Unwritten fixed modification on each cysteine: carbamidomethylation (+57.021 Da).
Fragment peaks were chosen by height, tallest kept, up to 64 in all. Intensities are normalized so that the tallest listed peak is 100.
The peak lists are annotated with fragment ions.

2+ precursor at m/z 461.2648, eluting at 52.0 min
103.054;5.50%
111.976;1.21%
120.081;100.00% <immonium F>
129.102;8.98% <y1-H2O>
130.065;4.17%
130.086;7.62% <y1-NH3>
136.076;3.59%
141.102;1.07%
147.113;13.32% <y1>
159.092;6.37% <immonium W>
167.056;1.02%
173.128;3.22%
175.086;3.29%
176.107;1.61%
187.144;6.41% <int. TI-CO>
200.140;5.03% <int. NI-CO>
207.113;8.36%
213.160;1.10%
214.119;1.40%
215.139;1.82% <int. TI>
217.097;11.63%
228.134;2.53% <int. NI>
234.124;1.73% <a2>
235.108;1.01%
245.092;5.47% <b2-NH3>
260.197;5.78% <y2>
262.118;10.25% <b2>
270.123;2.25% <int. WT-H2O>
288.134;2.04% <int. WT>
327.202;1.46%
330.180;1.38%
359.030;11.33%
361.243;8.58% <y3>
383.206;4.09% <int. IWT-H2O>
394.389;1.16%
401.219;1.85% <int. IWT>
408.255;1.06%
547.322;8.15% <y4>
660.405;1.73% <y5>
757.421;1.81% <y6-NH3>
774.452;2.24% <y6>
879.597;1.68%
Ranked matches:
  FNIWTIK: 99%
Chemical formula: C46H68N10O10; Precursor mass error: +3.3 ppm; Explained intensity: 76%; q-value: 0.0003; Precursor neutral mass: 920.515 Da; Stretches of unproven order: none

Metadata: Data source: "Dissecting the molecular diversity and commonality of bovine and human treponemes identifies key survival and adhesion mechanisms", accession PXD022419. The peptides come from proteins digested with trypsin. The spectra were recorded on Q Exactive.